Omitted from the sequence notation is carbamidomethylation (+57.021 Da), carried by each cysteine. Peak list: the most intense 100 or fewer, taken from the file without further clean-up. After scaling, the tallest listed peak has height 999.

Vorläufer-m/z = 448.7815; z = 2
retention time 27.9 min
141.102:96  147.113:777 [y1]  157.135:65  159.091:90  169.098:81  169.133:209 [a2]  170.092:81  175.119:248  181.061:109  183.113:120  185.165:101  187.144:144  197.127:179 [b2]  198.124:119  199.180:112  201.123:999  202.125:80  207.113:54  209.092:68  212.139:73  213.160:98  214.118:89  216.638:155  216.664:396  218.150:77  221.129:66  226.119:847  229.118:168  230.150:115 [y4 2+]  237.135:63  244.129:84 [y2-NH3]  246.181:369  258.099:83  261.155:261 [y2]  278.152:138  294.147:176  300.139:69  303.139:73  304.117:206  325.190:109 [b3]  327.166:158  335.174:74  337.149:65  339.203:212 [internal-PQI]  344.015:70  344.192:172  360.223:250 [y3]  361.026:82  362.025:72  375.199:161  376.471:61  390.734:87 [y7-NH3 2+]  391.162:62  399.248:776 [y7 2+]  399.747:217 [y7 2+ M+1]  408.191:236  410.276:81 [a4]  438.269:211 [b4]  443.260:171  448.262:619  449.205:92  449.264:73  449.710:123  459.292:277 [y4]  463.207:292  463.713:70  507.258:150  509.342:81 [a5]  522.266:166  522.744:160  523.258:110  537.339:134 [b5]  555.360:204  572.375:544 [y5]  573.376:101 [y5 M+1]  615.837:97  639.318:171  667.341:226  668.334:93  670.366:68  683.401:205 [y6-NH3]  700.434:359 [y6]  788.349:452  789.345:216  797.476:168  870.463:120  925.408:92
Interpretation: VPQIVVNK
P(correct): 99%
Could also be: none
Elemental formula: C41H73N11O11; Calculated mass: 895.5491 Da; Error: -0.7 ppm; Stretches of unproven order: none

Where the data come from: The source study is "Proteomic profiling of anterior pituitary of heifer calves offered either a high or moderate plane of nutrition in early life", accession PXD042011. The sample comes from Bos taurus. Sample conditions: material: anterior pituitary; time: 21 weeks of age. The protein sample was treated with trypsin for digestion. Fragmentation: HCD; instrument: Q Exactive HF.